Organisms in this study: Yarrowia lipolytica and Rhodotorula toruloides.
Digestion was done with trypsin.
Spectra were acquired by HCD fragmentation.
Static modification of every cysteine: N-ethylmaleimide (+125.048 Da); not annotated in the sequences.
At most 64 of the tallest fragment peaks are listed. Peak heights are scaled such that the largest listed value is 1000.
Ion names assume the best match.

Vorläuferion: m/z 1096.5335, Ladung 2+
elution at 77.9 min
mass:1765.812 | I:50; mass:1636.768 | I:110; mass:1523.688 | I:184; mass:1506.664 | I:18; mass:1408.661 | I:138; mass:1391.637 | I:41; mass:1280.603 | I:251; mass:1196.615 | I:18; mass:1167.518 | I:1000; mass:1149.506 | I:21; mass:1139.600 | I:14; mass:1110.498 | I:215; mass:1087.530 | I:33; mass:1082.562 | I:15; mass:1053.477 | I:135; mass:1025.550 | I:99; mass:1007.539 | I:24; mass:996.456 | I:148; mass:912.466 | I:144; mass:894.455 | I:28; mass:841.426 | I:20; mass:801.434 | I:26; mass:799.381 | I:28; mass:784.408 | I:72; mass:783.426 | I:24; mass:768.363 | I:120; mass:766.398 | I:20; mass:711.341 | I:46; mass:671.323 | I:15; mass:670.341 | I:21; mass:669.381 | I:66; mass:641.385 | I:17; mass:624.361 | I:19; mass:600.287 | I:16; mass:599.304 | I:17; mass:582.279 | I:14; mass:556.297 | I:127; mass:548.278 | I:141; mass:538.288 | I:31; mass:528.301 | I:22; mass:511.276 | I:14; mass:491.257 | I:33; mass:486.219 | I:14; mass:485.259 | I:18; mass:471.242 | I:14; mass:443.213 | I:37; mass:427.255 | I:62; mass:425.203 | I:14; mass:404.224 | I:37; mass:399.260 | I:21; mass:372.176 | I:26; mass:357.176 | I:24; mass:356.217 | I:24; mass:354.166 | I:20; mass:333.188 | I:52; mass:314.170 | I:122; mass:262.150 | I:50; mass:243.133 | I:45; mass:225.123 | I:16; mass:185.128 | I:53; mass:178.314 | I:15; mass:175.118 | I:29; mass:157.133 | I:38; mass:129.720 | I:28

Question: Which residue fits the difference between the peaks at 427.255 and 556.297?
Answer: The peaks are 129.042 apart, matching glutamate (E) with residue mass 129.043.

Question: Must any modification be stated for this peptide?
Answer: No, none.

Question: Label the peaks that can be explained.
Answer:
* 175.118 = y1
* 262.150 = y2
* 333.188 = y3
* 404.224 = y4
* 491.257 = y5
* 548.278 = y6
* 711.341 = y7
* 768.363 = y8
* 996.456 = y10
* 1053.477 = y11
* 1110.498 = y12
* 1167.518 = y13
* 1280.603 = y14
* 1408.661 = y15
* 1523.688 = y16
* 1636.768 = y17
* 1765.812 = y18
* 185.128 = b2
* 314.170 = b3
* 427.255 = b4
* 556.297 = b5
* 669.381 = b6
* 784.408 = b7
* 912.466 = b8
* 1025.550 = b9
* 1082.562 = b10
* 1139.600 = b11
* 1196.615 = b12
* 1149.506 = y13-H2O
* 1391.637 = y15-NH3
* 1506.664 = y16-NH3
* 538.288 = b5-H2O
* 766.398 = b7-H2O
* 894.455 = b8-H2O
* 1007.539 = b9-H2O
* 157.133 = a2
* 399.260 = a4
* 528.301 = a5
* 641.385 = a6
* 1087.530 = precursor-H2O 2+
* 225.123 = internal LE-H2O
* 243.133 = internal LE
* 354.166 = internal ELE-H2O
* 356.217 = internal LEL
* 357.176 = internal LDQ
* 372.176 = internal ELE
* 471.242 = internal LELD
* 485.259 = internal LELE
* 486.219 = internal ELDQ

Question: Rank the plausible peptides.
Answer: ALELELDQIGGGPMGYGSAASR
Posterior probability: 99%

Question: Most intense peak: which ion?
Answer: What appears at m/z 1167.518 is y13, namely the last 13 residues (GGGPMGYGSAASR), charge 1+.

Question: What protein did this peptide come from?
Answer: RHTO0S24e01178g1_1 (RHTO0S_24e01178g, A0A061BML1, Rhodotorula toruloides), residues 358 to 379; number of other genes with the same peptide: 1.

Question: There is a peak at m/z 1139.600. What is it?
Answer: m/z 1139.600 is assigned as b11, that is, the first 11 residues (ALELELDQIGG), charge 1+.

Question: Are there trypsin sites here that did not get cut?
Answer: It has none.